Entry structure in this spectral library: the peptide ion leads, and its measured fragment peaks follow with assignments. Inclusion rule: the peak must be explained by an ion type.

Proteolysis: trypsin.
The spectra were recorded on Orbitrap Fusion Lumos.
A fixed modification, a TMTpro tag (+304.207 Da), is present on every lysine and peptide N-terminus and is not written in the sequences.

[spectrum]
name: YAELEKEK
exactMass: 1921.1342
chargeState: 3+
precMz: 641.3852
        mz          I annotation
================================
   281.682         63    y2-18^2
   305.214        279    tag ion
   451.320        828         y1
   468.279        347         b1
   539.318        136         b2
   562.354        179      y2-18
   580.363       1000         y2
   627.899        171       y5^2
   668.359        378         b3
   727.940        245       y7^2
   736.419        181       b7^2
   781.443        182         b4
   910.487        138         b5
Assignment confidence: secure

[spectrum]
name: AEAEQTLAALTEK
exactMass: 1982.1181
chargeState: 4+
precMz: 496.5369
        mz          I annotation
================================
   157.133         58  int LA-28
   185.129         46     int LA
   187.144         78  int TL-28
   215.139        105     int TL
   256.165         70    int LAA
   281.680        179    y2-18^2
   286.176         96    int TLA
   305.216        140    tag ion
   357.213         67   int TLAA
   376.252        337         b1
   388.746         84    y4-18^2
   451.320       1000         y1
   505.294        897         b2
   548.338         93         a3
   562.354        156      y2-18
   576.331        782         b3
   580.363        657         y2
   677.378         70         a4
   681.410        338         y3
   705.374        492         b4
   776.486         67      y4-18
   794.495        148         y4
   833.433        180         b5
   865.532         51         y5
   916.470        188      b6-18
   934.477        106         b6
   936.561         49         y6
Assignment confidence: secure

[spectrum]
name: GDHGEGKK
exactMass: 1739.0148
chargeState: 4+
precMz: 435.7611
        mz          I annotation
================================
   110.071        589 H immonium
   298.660         71    b3-18^2
   305.214        123    tag ion
   307.664        343       b3^2
   327.170         44    b4-18^2
   336.176        223       b4^2
   362.237         54         b1
   400.697         86       b5^2
   421.927        125       y6^3
   431.257        124 precursor-18^4
   451.321        222         y1
   470.826        320       y3^2
   477.263       1000         b2
   535.347        196       y4^2
   563.858        582       y5^2
   614.323        118         b3
   671.344         27         b4
   800.383         49         b5
Assignment confidence: secure